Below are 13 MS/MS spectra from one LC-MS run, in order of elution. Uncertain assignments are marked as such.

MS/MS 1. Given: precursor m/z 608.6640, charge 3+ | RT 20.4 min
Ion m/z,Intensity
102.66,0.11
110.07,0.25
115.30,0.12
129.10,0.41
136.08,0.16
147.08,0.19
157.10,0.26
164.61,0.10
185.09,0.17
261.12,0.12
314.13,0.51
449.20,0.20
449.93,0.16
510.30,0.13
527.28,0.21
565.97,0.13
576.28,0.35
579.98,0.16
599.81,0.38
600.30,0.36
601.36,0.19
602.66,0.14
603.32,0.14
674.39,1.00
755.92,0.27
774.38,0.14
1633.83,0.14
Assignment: unassigned
Precursor neutral mass: 1822.970 Da

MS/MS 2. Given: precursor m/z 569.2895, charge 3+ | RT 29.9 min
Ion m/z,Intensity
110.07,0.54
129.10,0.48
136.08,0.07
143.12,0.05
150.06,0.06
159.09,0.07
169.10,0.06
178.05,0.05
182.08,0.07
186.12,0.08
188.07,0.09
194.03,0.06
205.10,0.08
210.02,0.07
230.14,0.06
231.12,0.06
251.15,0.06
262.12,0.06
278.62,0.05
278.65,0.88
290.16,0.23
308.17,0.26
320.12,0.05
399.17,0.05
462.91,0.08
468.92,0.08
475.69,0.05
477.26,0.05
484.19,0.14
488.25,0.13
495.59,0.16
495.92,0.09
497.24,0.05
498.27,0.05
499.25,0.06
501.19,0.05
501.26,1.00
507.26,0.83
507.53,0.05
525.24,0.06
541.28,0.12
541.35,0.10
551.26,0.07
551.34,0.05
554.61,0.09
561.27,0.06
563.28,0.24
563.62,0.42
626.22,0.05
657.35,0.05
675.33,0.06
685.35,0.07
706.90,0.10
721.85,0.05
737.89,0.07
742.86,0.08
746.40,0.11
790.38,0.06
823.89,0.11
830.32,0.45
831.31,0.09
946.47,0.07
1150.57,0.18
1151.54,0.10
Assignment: RGRADMTKNRTVDW (tentative)
Precursor neutral mass: 1704.847 Da
Ions assigned:
mz,ion
159.09,immonium W
205.10,y(1)
278.65,b(5)^2+
320.12,y(2)
501.26,y(8)-H2O^2+
563.28,p-H2O^3+
563.62,p-NH3^3+
685.35,b(12)-NH3^2+
742.86,b(13)-NH3^2+
790.38,y(6)
1150.57,y(9)

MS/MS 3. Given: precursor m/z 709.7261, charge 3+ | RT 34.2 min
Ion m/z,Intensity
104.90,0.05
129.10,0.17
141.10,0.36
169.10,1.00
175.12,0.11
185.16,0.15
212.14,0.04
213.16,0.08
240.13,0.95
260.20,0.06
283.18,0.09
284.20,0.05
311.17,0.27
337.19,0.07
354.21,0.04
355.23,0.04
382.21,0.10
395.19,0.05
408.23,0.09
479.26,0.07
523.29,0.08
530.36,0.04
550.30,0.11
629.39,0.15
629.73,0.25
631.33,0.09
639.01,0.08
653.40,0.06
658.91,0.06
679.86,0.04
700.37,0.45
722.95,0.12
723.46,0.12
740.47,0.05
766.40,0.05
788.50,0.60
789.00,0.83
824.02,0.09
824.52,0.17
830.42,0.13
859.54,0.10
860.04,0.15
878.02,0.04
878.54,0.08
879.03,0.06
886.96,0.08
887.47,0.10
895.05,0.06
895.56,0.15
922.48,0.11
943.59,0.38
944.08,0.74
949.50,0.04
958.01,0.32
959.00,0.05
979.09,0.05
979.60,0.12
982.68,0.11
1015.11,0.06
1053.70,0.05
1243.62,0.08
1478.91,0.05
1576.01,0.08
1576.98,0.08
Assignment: unassigned
Precursor neutral mass: 2126.156 Da

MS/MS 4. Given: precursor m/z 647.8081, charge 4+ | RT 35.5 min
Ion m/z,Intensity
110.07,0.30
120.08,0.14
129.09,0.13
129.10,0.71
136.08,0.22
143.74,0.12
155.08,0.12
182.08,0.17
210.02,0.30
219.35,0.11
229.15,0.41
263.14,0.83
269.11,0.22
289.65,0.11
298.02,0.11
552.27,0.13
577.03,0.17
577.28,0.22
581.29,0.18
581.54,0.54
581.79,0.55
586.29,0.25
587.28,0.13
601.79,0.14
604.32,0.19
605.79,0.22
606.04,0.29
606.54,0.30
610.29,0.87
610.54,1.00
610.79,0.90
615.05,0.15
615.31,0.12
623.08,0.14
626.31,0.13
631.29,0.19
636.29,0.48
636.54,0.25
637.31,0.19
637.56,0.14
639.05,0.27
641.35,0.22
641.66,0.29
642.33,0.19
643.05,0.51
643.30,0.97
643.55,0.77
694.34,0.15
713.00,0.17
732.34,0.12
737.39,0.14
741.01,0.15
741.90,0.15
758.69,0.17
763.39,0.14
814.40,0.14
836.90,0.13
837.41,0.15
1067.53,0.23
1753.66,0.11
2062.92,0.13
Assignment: none found
Precursor neutral mass: 2587.203 Da

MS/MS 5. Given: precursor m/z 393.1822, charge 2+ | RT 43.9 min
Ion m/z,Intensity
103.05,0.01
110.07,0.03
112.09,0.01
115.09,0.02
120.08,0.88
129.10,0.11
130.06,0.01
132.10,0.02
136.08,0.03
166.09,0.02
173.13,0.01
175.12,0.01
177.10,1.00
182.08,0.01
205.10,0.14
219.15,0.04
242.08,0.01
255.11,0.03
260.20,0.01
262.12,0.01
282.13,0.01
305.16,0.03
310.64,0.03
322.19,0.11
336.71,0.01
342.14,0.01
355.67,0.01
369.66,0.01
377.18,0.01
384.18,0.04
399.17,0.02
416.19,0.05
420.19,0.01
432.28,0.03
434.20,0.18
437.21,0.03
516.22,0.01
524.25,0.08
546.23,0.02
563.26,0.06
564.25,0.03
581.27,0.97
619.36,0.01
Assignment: GFGSDRF (fairly confident)
Precursor neutral mass: 784.350 Da
Ions assigned:
mz,ion
112.09,immonium R-NH3
120.08,immonium F
166.09,y(1)
177.10,a(2)
205.10,b(2)
262.12,b(3)
282.13,y(5)-H2O^2+
305.16,y(2)-NH3
310.64,b(6)^2+
322.19,y(2)
355.67,y(6)-H2O^2+
384.18,p-H2O^2+
416.19,int. GSDR
420.19,y(3)-NH3
437.21,y(3)
524.25,y(4)
563.26,y(5)-H2O
564.25,y(5)-NH3
581.27,y(5)

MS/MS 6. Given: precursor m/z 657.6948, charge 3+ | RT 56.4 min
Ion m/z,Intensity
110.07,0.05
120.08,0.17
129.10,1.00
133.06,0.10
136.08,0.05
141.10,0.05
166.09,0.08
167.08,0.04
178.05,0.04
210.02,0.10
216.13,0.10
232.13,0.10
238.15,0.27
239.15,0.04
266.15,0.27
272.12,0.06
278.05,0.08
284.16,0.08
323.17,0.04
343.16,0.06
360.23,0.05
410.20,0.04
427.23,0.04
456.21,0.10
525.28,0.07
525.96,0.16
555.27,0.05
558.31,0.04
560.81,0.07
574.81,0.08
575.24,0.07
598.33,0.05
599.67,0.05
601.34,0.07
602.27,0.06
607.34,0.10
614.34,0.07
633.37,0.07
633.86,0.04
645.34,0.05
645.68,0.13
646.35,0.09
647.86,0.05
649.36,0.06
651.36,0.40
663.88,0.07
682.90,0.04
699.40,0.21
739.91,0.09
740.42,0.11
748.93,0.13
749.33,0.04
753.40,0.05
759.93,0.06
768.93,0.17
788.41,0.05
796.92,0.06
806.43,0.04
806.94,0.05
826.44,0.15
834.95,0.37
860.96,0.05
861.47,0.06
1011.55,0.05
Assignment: no peptide assigned
Precursor neutral mass: 1970.063 Da

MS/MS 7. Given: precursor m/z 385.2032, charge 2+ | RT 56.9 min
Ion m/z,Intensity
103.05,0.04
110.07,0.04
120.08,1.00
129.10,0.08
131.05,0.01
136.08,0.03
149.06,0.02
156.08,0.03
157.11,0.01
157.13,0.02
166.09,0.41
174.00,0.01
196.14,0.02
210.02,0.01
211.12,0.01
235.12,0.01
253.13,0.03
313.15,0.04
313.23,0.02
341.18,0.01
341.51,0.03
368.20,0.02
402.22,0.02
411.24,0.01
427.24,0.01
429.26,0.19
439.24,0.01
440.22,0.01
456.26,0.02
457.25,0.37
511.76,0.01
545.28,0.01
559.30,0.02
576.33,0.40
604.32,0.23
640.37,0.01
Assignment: RAASAFF (tentative)
Precursor neutral mass: 768.392 Da
Ions assigned:
mz,ion
120.08,immonium F
166.09,y(1)
211.12,b(2)-NH3
313.15,y(2)
368.20,b(4)-H2O
429.26,a(5)
439.24,b(5)-H2O
440.22,b(5)-NH3
457.25,b(5)
576.33,a(6)
604.32,b(6)

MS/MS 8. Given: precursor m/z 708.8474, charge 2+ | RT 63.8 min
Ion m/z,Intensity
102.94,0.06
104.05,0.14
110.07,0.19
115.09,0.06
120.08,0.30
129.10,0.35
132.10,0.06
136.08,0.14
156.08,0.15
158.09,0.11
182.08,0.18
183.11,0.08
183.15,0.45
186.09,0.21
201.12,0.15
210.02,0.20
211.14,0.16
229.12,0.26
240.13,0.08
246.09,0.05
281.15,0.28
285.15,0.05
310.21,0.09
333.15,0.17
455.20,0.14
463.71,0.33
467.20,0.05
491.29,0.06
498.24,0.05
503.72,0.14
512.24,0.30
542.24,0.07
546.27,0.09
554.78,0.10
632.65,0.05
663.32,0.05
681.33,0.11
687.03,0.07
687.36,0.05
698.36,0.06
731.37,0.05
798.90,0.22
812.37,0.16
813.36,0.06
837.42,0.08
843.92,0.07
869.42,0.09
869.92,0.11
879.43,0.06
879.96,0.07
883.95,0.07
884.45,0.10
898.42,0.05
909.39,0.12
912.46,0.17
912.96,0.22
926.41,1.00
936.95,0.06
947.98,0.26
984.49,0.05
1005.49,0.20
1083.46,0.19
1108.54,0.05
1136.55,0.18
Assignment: LTHGNSAMNPIVY (confident)
Protein: Adenosine receptor A1 (ADORA1, P30542) | Location: 276-288 | Precursor neutral mass: 1415.680 Da
Ions assigned:
mz,ion
104.05,immonium M
110.07,immonium H
136.08,immonium Y
182.08,y(1)
281.15,y(2)
310.21,int. PIV
455.20,b(9)-NH3^2+
463.71,b(9)^2+
491.29,y(4)
503.72,b(10)-NH3^2+
512.24,b(10)^2+
663.32,b(7)-H2O
681.33,b(7)
812.37,b(8)
898.42,a(9)
909.39,b(9)-NH3
926.41,b(9)
1136.55,b(11)

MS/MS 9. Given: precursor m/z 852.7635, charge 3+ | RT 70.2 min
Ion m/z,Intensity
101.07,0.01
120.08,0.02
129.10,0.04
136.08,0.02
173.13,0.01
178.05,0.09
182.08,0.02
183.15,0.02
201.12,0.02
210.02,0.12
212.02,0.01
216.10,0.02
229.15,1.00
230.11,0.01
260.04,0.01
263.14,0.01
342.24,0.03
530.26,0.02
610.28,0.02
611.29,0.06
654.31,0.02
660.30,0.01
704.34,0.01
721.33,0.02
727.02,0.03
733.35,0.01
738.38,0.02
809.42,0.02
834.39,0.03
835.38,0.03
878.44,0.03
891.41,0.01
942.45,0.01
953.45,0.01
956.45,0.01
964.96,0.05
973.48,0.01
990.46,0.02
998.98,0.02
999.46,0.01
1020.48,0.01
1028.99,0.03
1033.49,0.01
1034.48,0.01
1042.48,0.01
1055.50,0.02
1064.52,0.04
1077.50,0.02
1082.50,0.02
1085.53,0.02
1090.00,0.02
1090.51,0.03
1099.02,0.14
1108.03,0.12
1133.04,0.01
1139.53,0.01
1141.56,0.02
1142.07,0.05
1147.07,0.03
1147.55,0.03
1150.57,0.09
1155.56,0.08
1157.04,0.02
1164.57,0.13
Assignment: unassigned
Precursor neutral mass: 2555.269 Da

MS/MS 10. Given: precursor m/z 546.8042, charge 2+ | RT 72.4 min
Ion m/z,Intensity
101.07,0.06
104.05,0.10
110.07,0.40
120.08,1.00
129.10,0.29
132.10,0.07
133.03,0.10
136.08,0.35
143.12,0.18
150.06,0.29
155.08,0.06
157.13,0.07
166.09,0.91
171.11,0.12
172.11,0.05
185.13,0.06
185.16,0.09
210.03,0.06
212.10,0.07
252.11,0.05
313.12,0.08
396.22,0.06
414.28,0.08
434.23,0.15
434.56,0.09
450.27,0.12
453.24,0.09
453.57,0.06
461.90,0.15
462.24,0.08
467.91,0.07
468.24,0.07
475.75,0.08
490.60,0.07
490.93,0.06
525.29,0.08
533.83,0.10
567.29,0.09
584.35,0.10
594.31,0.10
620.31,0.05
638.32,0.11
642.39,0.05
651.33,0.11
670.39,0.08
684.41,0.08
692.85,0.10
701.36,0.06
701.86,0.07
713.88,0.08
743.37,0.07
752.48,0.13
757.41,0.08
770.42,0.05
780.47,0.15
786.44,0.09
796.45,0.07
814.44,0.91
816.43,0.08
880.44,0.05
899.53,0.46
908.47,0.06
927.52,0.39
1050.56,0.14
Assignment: LAERTVSGIF (leaning)
Precursor neutral mass: 1091.594 Da
Ions assigned:
mz,ion
120.08,immonium F
157.13,a(2)
166.09,y(1)
185.13,b(2)
453.24,b(4)-NH3
642.39,a(6)
670.39,b(6)
757.41,b(7)
786.44,a(8)
814.44,b(8)
899.53,a(9)
908.47,y(8)
927.52,b(9)

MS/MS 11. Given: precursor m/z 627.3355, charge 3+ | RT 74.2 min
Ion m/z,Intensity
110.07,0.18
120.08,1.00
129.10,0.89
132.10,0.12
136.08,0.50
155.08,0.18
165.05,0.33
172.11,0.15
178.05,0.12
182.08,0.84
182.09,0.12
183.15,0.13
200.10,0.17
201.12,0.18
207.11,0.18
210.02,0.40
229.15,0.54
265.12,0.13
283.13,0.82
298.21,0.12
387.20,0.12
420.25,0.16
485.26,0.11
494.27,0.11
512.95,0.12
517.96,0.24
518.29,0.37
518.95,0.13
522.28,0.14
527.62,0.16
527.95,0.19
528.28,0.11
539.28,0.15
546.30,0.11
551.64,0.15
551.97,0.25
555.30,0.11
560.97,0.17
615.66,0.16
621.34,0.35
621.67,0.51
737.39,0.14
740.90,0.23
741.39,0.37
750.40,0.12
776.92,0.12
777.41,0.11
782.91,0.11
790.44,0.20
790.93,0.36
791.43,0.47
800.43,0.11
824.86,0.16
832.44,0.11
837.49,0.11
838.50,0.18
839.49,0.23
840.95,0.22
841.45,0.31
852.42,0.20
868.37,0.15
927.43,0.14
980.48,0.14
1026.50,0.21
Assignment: QAIKDLMREKVGEVTY (fairly confident)
Protein: Myelin expression factor 2 (MYEF2, Q9P2K5) | Location: 114-129 | Precursor neutral mass: 1878.985 Da
Ions assigned:
mz,ion
136.08,immonium Y
172.11,a(2)
182.08,y(1)
182.09,b(2)-H2O
200.10,b(2)
265.12,y(2)-H2O
283.13,y(2)
539.28,b(5)-NH3
560.97,y(14)^3+
621.34,p-H2O^3+
621.67,p-NH3^3+
740.90,b(13)-H2O^2+
741.39,b(13)-NH3^2+
777.41,y(7)-H2O
790.44,b(14)-H2O^2+
790.93,b(14)-NH3^2+
791.43,b(14)-NH3^2+ 13C
800.43,b(7)
832.44,y(14)-NH3^2+
840.95,y(14)^2+
841.45,b(15)-NH3^2+

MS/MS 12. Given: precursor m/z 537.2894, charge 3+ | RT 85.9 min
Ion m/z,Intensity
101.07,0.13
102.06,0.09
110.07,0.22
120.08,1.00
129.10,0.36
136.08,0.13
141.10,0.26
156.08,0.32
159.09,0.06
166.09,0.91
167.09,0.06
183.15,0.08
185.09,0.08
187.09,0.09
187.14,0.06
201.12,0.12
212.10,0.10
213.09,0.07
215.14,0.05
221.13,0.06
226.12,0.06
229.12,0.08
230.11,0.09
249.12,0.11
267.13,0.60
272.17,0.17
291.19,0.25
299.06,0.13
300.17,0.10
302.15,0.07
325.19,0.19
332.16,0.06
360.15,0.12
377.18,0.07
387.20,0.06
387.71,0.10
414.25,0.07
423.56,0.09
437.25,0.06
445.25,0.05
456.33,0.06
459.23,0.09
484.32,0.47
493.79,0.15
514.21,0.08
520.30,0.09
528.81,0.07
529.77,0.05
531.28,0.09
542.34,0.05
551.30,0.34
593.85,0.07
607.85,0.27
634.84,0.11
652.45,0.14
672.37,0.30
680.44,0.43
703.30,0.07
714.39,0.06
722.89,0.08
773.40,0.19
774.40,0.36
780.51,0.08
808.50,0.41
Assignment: RKEKPSFIDLETF (confident)
Protein: Zinc transporter ZIP3 (SLC39A3, Q9BRY0) | Location: 109-121 | Precursor neutral mass: 1608.846 Da
Ions assigned:
mz,ion
102.06,immonium E
120.08,immonium F
166.09,y(1)
249.12,y(2)-H2O
267.13,y(2)
332.16,int. PSF
414.25,b(3)
437.25,b(7)^2+
493.79,b(8)^2+
531.28,p-H2O^3+
542.34,b(4)
551.30,b(9)^2+
607.85,b(10)^2+
672.37,b(11)^2+
722.89,b(12)^2+

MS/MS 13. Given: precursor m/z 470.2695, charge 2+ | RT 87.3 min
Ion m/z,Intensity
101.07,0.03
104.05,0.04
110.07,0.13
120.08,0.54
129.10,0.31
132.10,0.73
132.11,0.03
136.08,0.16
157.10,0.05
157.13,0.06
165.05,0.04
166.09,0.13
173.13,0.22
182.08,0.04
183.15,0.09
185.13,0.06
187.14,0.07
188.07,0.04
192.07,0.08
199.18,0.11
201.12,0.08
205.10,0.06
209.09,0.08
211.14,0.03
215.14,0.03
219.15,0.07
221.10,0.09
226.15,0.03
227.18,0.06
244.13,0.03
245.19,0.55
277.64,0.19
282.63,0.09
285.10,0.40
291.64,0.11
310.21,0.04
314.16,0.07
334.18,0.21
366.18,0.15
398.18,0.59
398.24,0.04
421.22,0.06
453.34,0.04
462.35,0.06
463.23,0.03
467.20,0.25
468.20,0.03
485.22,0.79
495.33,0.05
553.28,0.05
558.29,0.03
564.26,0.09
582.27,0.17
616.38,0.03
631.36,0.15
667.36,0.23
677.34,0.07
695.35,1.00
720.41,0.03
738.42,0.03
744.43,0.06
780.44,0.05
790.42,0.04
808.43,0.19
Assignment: M(ox)HLSPILL (confident)
Protein: NADH-ubiquinone oxidoreductase chain 4 (MT-ND4, P03905) | Location: 439-446 | Precursor neutral mass: 938.524 Da
Ions assigned:
mz,ion
104.05,immonium M
110.07,immonium H
132.10,y(1)
173.13,int. LS-CO
183.15,int. PI-CO
201.12,int. LS
211.14,int. PI
221.10,b(2)-CH4SO
227.18,y(2)-H2O
245.19,y(2)
282.63,b(5)-H2O^2+
285.10,b(2)
291.64,b(5)^2+
334.18,b(3)-CH4SO
398.18,b(3)
421.22,b(4)-CH4SO
467.20,b(4)-H2O
485.22,b(4)
564.26,b(5)-H2O
582.27,b(5)
631.36,b(6)-CH4SO
667.36,a(6)
677.34,b(6)-H2O
695.35,b(6)
780.44,a(7)
790.42,b(7)-H2O
808.43,b(7)

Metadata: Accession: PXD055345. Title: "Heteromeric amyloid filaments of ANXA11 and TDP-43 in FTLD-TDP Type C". In terms of species, the sample is from Homo sapiens. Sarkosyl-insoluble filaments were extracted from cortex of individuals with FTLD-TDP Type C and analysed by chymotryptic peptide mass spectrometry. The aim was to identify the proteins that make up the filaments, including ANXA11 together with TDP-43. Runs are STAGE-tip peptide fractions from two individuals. Experimental condition: material: prefrontal cortex, sarkosyl-insoluble filament extract; clinical group: FTLD-TDP type C; extract: sarkosyl-insoluble, chymotrypsin digest; fraction: 4. Digestion protease: chymotrypsin. Note that the data were acquired on Q Exactive Plus with HCD fragmentation.